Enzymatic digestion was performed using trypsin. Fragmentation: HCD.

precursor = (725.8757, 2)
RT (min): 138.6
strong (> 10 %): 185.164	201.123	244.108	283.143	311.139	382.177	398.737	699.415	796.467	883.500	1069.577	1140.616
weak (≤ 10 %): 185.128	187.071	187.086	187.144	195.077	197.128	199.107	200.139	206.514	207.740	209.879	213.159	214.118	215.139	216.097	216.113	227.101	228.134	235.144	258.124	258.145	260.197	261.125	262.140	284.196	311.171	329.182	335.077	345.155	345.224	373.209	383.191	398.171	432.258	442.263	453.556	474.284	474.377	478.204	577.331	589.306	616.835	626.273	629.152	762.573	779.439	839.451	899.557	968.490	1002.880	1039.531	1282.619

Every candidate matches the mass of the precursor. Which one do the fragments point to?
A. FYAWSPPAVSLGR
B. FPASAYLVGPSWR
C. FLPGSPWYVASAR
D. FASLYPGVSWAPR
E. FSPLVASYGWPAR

(A)
Matched b and y fragment ions: 10 for A, 0 for B, 0 for C, 1 for D and 0 for E.

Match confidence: high
Assignments:
ion	m/z
y3	345.22
y4	432.26
y7	699.42
y8	796.47
y8^2	398.74
y9	883.50
y10	1069.58
y11	1140.62
b2	311.14
b3	382.18
y8-17	779.44
a2	283.14
int SL	201.12
int AW	258.12
int AVS	258.15
int AWS	345.16